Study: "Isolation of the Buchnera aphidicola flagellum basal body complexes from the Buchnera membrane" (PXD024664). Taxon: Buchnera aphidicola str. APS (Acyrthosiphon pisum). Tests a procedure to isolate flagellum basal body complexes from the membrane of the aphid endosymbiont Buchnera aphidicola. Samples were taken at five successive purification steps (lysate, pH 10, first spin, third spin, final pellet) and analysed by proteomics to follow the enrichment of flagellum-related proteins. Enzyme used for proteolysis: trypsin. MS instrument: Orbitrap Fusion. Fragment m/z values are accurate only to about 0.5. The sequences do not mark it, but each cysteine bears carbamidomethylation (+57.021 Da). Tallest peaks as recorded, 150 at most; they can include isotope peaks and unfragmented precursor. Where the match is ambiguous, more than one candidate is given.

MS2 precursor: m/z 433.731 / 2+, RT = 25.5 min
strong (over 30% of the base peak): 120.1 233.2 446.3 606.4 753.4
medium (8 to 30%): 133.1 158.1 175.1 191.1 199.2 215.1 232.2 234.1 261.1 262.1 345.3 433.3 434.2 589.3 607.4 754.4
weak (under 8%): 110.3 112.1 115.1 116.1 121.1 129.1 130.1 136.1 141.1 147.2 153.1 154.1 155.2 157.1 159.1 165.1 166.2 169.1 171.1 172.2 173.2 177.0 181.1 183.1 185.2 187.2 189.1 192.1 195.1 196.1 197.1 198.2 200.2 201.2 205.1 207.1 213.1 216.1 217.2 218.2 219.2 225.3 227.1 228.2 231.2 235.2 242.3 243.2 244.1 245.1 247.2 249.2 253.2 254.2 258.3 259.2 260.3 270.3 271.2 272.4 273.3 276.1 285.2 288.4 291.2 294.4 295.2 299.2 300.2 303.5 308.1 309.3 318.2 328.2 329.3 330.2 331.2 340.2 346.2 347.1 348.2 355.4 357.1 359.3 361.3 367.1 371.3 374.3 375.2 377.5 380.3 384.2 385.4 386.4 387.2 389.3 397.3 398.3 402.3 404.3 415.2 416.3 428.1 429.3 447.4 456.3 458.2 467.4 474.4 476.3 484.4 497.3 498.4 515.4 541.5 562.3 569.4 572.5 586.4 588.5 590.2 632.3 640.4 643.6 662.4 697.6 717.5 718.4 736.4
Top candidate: LFCTLGR [0.99]
Modified residues: only the fixed ones
Elemental formula: C38H63N11O10S
Theoretical neutral mass: 865.4480 Da
Intensity explained: 49%
Residues the ladder does not order: none
Marked peaks: 120.1 Imm-F, 158.1 y1-NH3, 175.1 y1, 215.1 y2-NH3, 232.2 y2, 233.2 a2, 261.1 b2, 345.3 y3, 446.3 y4, 447.4 y4 isotope, 589.3 y5-NH3, 590.2 y5-NH3 isotope, 606.4 y5, 607.4 y5 isotope, 753.4 y6, 754.4 y6 isotope